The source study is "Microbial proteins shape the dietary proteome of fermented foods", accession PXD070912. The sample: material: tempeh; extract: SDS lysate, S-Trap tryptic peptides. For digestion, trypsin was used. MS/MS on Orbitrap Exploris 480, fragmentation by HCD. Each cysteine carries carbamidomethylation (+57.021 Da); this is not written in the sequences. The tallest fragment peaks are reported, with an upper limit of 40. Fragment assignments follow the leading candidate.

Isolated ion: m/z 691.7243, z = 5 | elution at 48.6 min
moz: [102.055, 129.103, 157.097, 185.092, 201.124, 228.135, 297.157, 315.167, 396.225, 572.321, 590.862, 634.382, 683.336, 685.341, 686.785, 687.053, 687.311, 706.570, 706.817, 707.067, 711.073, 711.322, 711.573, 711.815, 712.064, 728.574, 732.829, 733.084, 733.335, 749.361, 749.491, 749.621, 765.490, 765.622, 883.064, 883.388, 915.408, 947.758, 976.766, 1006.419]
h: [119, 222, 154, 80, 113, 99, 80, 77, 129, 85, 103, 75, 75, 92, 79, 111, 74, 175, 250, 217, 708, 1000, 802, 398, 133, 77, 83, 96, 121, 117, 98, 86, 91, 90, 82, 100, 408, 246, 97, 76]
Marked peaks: 915.408 y22+++, 947.758 y23+++, 129.103 y1-H2O+, 396.225 b5-H2O+, 102.055 E immonium, 228.135 b3+, 976.766 y24+++, 883.064 y21+++, 297.157 b4-H2O+, 315.167 b4+, 1006.419 y8+
Hits: {"GGLSVISPPTEEQQQRPEEEEKPDCDEKDK": 0.60}